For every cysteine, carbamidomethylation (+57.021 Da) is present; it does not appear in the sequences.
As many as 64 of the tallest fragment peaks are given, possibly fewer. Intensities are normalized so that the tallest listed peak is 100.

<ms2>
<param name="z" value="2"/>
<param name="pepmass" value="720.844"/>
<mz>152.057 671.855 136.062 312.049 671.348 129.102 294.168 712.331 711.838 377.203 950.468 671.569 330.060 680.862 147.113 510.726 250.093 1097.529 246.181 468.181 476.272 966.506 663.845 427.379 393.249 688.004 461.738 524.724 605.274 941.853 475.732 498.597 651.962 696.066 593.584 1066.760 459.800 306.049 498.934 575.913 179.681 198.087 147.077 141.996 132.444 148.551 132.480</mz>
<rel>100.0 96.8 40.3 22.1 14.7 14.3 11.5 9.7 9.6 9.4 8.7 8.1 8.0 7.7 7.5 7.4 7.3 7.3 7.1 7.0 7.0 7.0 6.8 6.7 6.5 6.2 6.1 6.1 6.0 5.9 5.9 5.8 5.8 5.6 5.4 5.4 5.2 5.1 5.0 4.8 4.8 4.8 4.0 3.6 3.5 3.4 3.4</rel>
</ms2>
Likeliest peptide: RHT(ph)VSCNIFVK (0.95)
Modifications: phosphorylation on T3
Molecular formula: C59H98N19O19PS
Monoisotopic mass: 1439.6745 Da
Matched intensity: 40%
Bonds covered: 6 of 10
Stretches of unproven order: R1-H2, V4-N7
Assignments: 671.86 is precursor-H3PO4++, 129.10 is y1-H2O, 294.17 is b2, 712.33 is precursor-NH3++, 711.84 is precursor-H2O++, 377.20 is b3-H3PO4, 950.47 is b8-H3PO4, 147.11 is y1, 1097.53 is b9-H3PO4, 246.18 is y2, 468.18 is b7++, 476.27 is b4-H3PO4, 966.51 is y8, 393.25 is y3, 524.72 is b8++, 475.73 is b8-H3PO4++

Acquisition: Organisms in this study: Saccharomyces cerevisiae and Homo sapiens. Conditions of this sample: extract: phosphopeptides (Fe(III)-IMAC enrichment). Instrument: Orbitrap Fusion Lumos.